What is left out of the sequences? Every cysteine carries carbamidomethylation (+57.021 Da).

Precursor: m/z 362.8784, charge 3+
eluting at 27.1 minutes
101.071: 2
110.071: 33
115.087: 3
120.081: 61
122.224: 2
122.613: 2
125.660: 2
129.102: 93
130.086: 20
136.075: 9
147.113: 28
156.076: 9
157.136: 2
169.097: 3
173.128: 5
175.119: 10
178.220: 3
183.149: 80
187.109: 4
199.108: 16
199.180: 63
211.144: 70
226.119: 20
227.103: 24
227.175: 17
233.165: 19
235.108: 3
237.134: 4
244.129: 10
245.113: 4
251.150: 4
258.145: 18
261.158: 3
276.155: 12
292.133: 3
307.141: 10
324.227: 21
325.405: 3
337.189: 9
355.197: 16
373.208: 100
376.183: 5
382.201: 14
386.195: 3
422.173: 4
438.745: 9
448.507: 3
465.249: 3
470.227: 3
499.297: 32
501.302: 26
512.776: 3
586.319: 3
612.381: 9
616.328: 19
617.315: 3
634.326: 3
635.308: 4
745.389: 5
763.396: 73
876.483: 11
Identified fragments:
imm H 110.071
a2 183.149
b2 211.144
b3 324.227
y6^2+ 382.201
y7^2+ 438.745
y6 763.396
y7 876.483
Interpretation: LPLPWRPHA, fair, 65%; or none of these, speculative, 35%
Measured neutral mass: 1085.613 Da

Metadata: Sample conditions: run type: standard; material: synthetic tryptic peptide pool. Instrument and fragmentation method: Orbitrap Fusion ETD, HCD. No biological sample was used; the peptides were synthesised.